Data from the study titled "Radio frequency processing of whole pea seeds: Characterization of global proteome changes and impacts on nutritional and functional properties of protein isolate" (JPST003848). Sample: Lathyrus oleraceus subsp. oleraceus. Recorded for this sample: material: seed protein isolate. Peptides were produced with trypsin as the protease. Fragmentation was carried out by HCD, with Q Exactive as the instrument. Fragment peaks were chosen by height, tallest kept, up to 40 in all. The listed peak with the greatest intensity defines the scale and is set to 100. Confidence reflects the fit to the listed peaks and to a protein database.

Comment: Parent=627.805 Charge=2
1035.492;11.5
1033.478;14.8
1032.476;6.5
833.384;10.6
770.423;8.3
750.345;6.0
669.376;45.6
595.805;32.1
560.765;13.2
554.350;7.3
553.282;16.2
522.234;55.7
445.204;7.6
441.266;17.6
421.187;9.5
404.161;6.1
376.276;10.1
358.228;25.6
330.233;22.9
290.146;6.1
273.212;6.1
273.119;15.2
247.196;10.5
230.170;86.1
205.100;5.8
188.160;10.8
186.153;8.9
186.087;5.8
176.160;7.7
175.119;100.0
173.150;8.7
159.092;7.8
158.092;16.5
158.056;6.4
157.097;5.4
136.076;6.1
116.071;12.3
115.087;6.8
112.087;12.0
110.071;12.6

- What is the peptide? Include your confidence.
  [+229.1629]-QM[+15.9949]LDTMDR
Confidence in the match: firm

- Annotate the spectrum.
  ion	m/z
y1	175.119
y2	290.146
y3	421.187
y4	522.234
y6	750.345
b1	358.228
y1-NH3	158.092
y2-NH3	273.119
y3-NH3	404.161
y7-CH4SO	833.384
b2-CH4SO	441.266
b3-CH4SO	554.350
b4-CH4SO	669.376
b5-CH4SO	770.423
a1	330.233
parent-CH4SO^2	595.805
imm(R-NH3)	112.087
intact tag	230.170

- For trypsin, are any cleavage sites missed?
  There are none.